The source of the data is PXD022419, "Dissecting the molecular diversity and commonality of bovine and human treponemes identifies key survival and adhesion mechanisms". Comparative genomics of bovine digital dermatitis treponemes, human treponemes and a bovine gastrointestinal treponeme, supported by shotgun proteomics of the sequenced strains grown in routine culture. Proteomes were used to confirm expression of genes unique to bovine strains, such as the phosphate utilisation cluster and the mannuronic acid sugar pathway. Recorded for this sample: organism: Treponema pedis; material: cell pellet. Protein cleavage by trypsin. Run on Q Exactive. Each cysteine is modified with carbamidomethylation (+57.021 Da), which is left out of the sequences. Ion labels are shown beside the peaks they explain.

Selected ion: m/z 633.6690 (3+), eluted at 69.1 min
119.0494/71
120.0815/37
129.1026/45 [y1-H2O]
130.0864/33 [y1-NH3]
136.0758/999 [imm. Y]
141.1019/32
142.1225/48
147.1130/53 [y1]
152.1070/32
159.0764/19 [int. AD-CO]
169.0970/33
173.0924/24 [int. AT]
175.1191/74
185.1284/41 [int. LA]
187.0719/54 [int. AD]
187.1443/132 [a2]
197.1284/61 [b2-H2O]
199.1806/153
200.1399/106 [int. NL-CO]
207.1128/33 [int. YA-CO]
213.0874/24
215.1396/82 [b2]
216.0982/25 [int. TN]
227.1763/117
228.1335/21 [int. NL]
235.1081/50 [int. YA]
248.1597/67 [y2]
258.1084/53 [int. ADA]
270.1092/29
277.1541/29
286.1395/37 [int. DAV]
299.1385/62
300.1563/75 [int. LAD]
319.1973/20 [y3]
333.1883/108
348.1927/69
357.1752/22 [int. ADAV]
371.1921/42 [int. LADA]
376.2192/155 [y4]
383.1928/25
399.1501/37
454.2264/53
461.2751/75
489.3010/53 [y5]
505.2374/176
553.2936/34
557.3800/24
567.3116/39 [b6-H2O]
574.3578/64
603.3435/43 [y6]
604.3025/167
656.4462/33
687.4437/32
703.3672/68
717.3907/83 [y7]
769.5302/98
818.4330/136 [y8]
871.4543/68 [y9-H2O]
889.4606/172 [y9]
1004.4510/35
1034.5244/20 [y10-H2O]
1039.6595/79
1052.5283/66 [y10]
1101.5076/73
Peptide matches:
  LTLADAVYYATNNLGATK (confidence 0.99)
PTMs: none | Formula: C85H135N21O28 | Monoisotopic mass: 1897.9785 Da | Intensity explained: 60% | Bond coverage: 11 of 17 | Neutral mass: 1897.985 Da
Further peaks fit a co-eluting peptide: LLIYAILPDGEVVGDSAR/3 at m/z 634.35, with 175.1191 y1, 227.1763 b2, 333.1883 y3, 505.2374 y5, 574.3578 b5, 604.3025 y6, 687.4437 b6, 703.3672 y7, 1101.5076 y11